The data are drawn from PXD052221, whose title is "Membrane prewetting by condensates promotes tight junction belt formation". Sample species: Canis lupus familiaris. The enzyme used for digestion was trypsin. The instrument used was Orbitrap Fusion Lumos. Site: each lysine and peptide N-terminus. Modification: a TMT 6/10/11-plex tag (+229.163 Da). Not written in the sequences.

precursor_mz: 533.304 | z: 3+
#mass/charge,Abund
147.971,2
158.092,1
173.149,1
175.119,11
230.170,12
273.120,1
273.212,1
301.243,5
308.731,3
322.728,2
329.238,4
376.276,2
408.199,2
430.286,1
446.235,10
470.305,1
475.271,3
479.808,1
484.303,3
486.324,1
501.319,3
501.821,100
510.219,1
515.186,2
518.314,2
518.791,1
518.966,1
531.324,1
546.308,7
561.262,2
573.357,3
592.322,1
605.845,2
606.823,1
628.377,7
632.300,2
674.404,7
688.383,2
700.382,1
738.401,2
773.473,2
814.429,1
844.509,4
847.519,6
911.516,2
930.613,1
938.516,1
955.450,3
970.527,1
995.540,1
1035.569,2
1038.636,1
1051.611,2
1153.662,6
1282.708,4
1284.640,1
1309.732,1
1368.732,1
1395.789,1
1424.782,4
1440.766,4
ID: TSGAPGNRPGSVIR, probability 0.90
Matched intensity: 19% | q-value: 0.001 | Neutral mass: 1596.890 Da
Assignments: 175.119 (y(1)); 531.324 (y(5)); 628.377 (y(6)); 475.271 (b(3)); 546.308 (b(4)); 700.382 (b(6)); 814.429 (b(7)); 970.527 (b(8)); 158.092 (y(1)-NH3); 938.516 (y(9)-NH3); 1035.569 (y(10)-NH3); 518.314 (a(4)); 230.170 (cleaved tag)